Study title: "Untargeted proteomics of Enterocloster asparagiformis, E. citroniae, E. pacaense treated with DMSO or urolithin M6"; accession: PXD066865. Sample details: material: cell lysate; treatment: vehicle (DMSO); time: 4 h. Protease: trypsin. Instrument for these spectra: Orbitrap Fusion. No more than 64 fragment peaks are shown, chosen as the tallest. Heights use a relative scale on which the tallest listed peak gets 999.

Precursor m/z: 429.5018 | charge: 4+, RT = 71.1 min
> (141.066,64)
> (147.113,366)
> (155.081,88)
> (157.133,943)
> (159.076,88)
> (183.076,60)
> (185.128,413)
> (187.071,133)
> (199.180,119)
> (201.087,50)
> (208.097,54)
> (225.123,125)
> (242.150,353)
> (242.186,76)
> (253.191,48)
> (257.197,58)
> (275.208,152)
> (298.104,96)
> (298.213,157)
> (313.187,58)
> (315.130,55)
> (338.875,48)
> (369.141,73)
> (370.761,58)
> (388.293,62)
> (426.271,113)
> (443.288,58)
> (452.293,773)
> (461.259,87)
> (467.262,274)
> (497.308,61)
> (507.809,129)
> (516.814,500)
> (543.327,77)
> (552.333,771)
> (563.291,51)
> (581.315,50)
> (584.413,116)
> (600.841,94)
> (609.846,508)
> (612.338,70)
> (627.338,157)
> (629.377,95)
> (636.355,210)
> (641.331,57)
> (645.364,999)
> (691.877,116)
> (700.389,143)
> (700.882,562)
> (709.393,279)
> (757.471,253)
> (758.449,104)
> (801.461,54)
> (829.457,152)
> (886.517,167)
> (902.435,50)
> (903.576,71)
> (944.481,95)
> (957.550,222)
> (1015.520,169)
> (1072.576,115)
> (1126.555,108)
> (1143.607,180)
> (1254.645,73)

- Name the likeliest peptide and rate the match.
  1) ALLQADAEYRPVLKK (99%)

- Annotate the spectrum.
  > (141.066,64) none
> (147.113,366) y1
> (155.081,88) none
> (157.133,943) a2
> (159.076,88) AD-CO internal
> (183.076,60) AE-H2O internal
> (185.128,413) b2
> (187.071,133) AD internal
> (199.180,119) none
> (201.087,50) AE internal
> (208.097,54) none
> (225.123,125) none
> (242.150,353) LQ internal
> (242.186,76) LK internal
> (253.191,48) none
> (257.197,58) y2-H2O
> (275.208,152) y2
> (298.104,96) none
> (298.213,157) b3
> (313.187,58) LQA internal
> (315.130,55) QAD internal
> (338.875,48) none
> (369.141,73) none
> (370.761,58) y6++
> (388.293,62) y3
> (426.271,113) b4
> (443.288,58) none
> (452.293,773) y7++
> (461.259,87) none
> (467.262,274) none
> (497.308,61) b5
> (507.809,129) y8-H2O++
> (516.814,500) y8++
> (543.327,77) y9-H2O++
> (552.333,771) y9++
> (563.291,51) none
> (581.315,50) none
> (584.413,116) y5
> (600.841,94) y10-H2O++
> (609.846,508) y10++
> (612.338,70) b6
> (627.338,157) none
> (629.377,95) none
> (636.355,210) y11-H2O++
> (641.331,57) none
> (645.364,999) y11++
> (691.877,116) none
> (700.389,143) y12-H2O++
> (700.882,562) y12-NH3++
> (709.393,279) y12++
> (757.471,253) none
> (758.449,104) none
> (801.461,54) none
> (829.457,152) none
> (886.517,167) none
> (902.435,50) none
> (903.576,71) y7
> (944.481,95) none
> (957.550,222) none
> (1015.520,169) none
> (1072.576,115) none
> (1126.555,108) none
> (1143.607,180) none
> (1254.645,73) none

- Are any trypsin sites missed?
  1 missed: after K14.

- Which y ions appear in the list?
  y1, y2, y3, y5, y6, y7, y8, y9, y10, y11 and y12.

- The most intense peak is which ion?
  The peak at m/z 645.364 comes from y11++, that is, the last 11 residues (ADAEYRPVLKK), charge 2+.

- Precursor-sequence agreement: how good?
  We calculate m/z 429.5017, so the error is +0.2 ppm.